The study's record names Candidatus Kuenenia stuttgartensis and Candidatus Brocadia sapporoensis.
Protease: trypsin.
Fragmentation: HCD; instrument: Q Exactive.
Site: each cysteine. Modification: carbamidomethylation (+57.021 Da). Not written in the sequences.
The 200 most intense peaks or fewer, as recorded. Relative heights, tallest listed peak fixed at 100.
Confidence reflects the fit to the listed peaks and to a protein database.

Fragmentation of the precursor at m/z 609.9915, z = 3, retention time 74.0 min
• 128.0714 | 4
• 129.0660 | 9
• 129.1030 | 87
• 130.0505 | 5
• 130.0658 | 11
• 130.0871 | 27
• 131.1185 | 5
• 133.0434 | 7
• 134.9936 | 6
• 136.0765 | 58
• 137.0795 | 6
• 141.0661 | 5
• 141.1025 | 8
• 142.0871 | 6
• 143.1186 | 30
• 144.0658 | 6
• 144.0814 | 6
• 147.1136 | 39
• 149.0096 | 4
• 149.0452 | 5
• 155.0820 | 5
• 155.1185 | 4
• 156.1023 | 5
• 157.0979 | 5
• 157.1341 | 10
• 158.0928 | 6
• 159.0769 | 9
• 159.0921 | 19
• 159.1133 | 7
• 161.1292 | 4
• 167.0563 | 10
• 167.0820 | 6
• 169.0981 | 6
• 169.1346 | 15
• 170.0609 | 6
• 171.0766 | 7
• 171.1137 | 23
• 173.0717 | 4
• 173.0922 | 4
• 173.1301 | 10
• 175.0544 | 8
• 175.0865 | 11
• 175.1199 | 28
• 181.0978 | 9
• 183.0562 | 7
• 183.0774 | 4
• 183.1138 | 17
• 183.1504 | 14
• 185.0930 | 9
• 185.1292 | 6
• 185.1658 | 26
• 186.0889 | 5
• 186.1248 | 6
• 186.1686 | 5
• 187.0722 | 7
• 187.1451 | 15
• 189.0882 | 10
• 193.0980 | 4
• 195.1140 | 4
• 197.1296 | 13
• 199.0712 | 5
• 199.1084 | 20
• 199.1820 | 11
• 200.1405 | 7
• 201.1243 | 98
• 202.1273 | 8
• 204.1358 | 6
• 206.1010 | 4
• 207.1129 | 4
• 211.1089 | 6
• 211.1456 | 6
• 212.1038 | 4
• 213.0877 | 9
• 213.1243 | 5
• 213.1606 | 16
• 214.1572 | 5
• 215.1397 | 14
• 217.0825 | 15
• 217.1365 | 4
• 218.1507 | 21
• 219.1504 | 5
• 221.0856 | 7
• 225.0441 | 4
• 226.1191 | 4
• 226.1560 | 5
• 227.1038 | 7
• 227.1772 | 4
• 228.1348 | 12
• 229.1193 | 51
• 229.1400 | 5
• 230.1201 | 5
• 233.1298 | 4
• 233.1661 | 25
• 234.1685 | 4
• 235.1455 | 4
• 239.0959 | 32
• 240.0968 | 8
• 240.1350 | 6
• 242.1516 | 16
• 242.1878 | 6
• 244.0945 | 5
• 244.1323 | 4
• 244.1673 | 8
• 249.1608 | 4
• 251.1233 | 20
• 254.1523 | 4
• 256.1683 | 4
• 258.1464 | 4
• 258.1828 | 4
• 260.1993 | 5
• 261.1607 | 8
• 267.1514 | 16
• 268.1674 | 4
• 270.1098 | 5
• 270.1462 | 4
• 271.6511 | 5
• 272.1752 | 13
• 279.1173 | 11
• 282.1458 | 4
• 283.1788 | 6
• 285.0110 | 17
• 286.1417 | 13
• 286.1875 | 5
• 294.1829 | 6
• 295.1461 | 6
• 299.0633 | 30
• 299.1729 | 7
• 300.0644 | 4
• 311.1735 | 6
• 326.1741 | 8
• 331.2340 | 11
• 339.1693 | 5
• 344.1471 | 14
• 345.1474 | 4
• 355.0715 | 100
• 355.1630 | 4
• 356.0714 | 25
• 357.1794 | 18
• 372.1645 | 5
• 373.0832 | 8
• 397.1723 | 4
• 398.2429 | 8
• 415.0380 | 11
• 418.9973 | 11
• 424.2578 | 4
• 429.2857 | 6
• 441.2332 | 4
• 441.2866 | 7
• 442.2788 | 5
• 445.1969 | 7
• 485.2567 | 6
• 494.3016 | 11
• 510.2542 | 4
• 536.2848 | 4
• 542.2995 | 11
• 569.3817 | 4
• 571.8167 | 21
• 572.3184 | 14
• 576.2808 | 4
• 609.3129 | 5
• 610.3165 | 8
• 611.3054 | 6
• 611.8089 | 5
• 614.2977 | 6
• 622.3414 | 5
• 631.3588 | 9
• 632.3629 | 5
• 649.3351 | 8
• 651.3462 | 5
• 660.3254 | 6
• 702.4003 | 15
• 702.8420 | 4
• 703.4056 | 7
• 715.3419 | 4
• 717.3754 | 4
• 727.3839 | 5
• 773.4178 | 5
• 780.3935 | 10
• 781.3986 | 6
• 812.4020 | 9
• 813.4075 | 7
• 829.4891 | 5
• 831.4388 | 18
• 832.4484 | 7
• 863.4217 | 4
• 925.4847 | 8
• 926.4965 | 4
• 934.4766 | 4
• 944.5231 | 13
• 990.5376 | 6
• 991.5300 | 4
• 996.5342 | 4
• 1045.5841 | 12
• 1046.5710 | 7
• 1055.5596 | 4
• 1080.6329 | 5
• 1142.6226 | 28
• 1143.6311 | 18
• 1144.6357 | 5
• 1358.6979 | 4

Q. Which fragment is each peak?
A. y1 at 147.1136, y2 at 218.1507, y3 at 331.2340, y4 at 494.3016, y5 at 631.3588, y6 at 702.4003, y7 at 831.4388, y8 at 944.5231, y9 at 1045.5841, y10 at 1142.6226, y10(2+) at 571.8167, y11(2+) at 622.3414, y12 at 1358.6979, b2 at 129.0660, b3 at 242.1516, b4 at 357.1794, y1-18 at 129.1030, y1-17 at 130.0871, y2-18 at 200.1405, y2-17 at 201.1243, y13-18(2+) at 727.3839, b4-18 at 339.1693, a3 at 214.1572, int(GID) at 286.1417, int(DID) at 344.1471, int(PTLE) at 441.2332, int(DIDT) at 445.1969, int(AHYL) at 485.2567, int(PTLEAH) at 649.3351, imm Y at 136.0765, imm Y+i at 137.0795, y2-17+i at 202.1273, int(DID)+i at 345.1474, y10(2+)+i at 572.3184, y5+i at 632.3629, y6+i at 703.4056, y7+i at 832.4484, y10+i at 1143.6311, y10+2i at 1144.6357

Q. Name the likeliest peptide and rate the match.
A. AGIDIDTPTLEAHYLAK
Confidence: high

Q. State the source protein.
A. Flotillin-like protein FloA (floA, A0A6G7GWM8, Kuenenia stuttgartiensis), residues 77 to 93.